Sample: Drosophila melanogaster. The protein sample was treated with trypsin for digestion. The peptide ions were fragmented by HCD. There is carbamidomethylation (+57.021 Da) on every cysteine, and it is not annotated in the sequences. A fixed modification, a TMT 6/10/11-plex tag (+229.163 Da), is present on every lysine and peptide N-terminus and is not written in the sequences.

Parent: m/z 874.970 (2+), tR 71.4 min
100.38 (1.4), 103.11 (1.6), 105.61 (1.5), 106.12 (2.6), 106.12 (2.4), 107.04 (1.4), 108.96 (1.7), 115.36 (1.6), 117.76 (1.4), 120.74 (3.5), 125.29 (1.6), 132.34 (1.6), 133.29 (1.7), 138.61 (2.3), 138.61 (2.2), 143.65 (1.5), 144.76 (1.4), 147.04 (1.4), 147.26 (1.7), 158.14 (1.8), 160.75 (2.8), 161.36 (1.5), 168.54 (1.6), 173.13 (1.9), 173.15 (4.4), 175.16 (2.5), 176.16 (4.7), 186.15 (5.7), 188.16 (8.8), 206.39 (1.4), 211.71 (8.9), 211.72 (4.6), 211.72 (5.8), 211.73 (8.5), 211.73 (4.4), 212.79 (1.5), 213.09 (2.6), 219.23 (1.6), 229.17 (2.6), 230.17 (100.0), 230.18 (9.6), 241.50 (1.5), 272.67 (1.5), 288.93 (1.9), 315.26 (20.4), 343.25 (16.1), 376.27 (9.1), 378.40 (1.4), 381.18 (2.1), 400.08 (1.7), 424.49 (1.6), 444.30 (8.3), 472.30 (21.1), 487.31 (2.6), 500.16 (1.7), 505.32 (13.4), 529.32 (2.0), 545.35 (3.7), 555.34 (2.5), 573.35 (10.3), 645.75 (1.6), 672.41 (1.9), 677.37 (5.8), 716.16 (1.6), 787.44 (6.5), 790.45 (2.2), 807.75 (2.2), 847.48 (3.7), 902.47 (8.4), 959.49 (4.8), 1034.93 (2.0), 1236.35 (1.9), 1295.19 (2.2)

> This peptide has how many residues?
12 residues.

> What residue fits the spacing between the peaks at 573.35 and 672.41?
Peak-to-peak difference 99.06; matches valine (V), residue mass 99.07.

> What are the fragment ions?
cleaved tag at 230.17 | a1 at 315.26 | b1 at 343.25 | y1 at 376.27 | a2 at 444.30 | b2 at 472.30 | y2-H2O at 487.31 | y2 at 505.32 | a3 at 545.35 | b3-H2O at 555.34 | b3 at 573.35 | b4 at 672.41 | y4 at 677.37 | b5 at 787.44 | y5 at 790.45 | y6 at 847.48 | b6 at 902.47 | b7 at 959.49

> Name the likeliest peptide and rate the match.
IETVDDGLGDEK
Estimated probability: 0.99

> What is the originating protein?
Modifier of mdg4 (mod(mdg4), Q86B87), residues 161 to 172; it is shared, with other genes numbering 1.

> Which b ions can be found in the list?
b1, b2, b3, b4, b5, b6 and b7.

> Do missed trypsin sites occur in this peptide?
No missed sites.

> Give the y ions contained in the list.
y1, y2, y4, y5 and y6.